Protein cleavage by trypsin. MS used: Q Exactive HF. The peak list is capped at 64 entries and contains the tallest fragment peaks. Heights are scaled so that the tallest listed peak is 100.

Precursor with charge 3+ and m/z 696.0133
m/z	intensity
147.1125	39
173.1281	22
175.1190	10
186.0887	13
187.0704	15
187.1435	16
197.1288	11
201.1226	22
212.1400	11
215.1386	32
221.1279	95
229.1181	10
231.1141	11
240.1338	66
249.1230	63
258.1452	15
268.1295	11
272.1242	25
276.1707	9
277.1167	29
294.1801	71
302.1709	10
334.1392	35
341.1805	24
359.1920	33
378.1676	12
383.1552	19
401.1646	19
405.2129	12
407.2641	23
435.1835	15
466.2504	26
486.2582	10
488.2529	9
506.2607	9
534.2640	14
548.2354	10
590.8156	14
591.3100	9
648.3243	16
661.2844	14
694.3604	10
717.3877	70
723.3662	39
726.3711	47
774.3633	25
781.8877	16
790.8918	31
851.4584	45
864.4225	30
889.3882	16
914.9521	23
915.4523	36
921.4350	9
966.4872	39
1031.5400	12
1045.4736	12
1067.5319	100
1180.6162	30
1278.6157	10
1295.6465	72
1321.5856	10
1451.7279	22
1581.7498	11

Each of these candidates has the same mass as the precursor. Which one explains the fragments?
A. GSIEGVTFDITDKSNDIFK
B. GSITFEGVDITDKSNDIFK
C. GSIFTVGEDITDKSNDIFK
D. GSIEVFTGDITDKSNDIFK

Candidate B, GSITFEGVDITDKSNDIFK. b and y ions matched in the spectrum: 14 for A, 20 for B, 17 for C and 15 for D.

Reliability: 99%
Peak labels:
- y1, 147.1125
- y2, 294.1801
- y3, 407.2641
- y6, 723.3662
- y7, 851.4584
- y8, 966.4872
- y9, 1067.5319
- y9²⁺, 534.2640
- y10, 1180.6162
- y10²⁺, 590.8156
- y11, 1295.6465
- y11²⁺, 648.3243
- y13, 1451.7279
- y13²⁺, 726.3711
- y14²⁺, 790.8918
- y15²⁺, 864.4225
- y16²⁺, 914.9521
- b3, 258.1452
- b4, 359.1920
- b5, 506.2607
- y2-H2O, 276.1707
- y11-NH3, 1278.6157
- y14-H2O²⁺, 781.8877
- b3-H2O, 240.1338
- b4-H2O, 341.1805
- b5-H2O, 488.2529
- b15-NH3²⁺, 774.3633
- internal SI-CO, 173.1281
- internal EG, 187.0704
- internal IT-CO, 187.1435
- internal IT-H2O, 197.1288
- internal SI, 201.1226
- internal IT, 215.1386
- internal TF-CO, 221.1279
- internal DI, 229.1181
- internal TF-H2O, 231.1141
- internal TF, 249.1230
- internal GVD, 272.1242
- internal FE, 277.1167
- internal SIT, 302.1709
- internal FEG, 334.1392
- internal TFE, 378.1676
- internal EGVD, 401.1646
- internal TFEG, 435.1835
- y16²⁺ 13C, 915.4523